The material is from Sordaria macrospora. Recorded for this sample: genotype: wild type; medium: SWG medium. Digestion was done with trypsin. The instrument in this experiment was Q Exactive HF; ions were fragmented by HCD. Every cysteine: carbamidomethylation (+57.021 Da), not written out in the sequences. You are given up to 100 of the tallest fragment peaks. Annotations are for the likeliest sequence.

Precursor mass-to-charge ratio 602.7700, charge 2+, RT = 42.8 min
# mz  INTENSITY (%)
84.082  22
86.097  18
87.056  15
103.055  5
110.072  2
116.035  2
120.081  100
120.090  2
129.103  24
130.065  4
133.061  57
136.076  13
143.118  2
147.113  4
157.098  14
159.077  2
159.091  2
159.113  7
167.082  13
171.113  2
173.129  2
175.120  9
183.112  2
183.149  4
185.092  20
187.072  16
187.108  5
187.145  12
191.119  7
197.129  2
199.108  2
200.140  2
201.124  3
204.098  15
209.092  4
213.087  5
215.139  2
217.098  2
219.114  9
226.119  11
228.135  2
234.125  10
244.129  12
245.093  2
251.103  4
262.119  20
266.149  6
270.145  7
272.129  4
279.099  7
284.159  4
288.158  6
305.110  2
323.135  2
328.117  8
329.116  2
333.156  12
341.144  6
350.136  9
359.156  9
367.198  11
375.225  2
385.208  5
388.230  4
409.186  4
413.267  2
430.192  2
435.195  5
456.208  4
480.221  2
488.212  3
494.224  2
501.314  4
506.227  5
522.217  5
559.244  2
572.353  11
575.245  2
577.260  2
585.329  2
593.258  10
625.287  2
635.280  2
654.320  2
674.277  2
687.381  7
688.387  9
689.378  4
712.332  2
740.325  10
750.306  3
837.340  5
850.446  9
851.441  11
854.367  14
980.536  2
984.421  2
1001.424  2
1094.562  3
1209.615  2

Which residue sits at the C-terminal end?
Asparagine, i.e. N.

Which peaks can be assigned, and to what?
133.061: y1, 204.098: y2, 244.129: b2, 359.156: b3, 522.217: b4, 593.258: b5, 740.325: b6, 854.367: b7, 116.035: y1-NH3, 187.072: y2-NH3, 333.156: y3-H2O, 226.119: b2-H2O, 341.144: b3-H2O, 575.245: b5-H2O, 837.340: b7-NH3, 494.224: a4, 712.332: a6, 350.136: internal-DYA, 409.186: internal-FNF, 480.221: internal-AFNF, 84.082: immonium K-NH3, 87.056: immonium N, 120.081: immonium F, 136.076: immonium Y

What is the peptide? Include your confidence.
DKDYAFNFAN (prob. 0.99)